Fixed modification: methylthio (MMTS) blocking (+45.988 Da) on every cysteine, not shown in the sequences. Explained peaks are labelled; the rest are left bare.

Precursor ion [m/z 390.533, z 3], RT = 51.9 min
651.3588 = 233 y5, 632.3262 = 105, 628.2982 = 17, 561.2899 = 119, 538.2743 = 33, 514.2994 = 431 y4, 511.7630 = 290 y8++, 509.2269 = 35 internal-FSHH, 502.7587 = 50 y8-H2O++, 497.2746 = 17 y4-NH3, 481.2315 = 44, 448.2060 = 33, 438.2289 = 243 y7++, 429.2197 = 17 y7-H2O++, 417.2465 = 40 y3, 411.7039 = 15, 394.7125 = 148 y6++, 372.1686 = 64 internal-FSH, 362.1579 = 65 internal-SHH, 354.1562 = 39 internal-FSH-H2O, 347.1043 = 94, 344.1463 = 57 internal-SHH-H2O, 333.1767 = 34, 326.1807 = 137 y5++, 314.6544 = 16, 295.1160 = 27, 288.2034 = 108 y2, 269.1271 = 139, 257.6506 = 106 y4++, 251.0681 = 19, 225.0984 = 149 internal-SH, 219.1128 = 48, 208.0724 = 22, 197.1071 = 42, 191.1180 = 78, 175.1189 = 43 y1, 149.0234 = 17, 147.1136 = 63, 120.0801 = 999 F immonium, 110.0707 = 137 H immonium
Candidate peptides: {"FFSHHPELR": 0.99}
Modifications: none; Chemical formula: C55H76N16O13; Calculated mass: 1168.5778 Da; Explained intensity: 78%; Bonds covered: 8 of 8; Protein's organism: Heligmosomoides polygyrus; Measured neutral mass: 1168.577 Da; Order not fixed by the main ion series: none

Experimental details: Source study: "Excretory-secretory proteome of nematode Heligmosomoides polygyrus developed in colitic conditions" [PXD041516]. Source organism: Heligmosomoides polygyrus bakeri. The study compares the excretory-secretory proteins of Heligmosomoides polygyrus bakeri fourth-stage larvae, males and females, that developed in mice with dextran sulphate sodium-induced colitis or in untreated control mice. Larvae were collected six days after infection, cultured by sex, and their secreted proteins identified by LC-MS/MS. Sample details: material: excretory-secretory products; time: L4 stage (6 days post infection). Cleavage enzyme: trypsin. The mass spectrometer used for acquisition was LTQ Orbitrap Elite.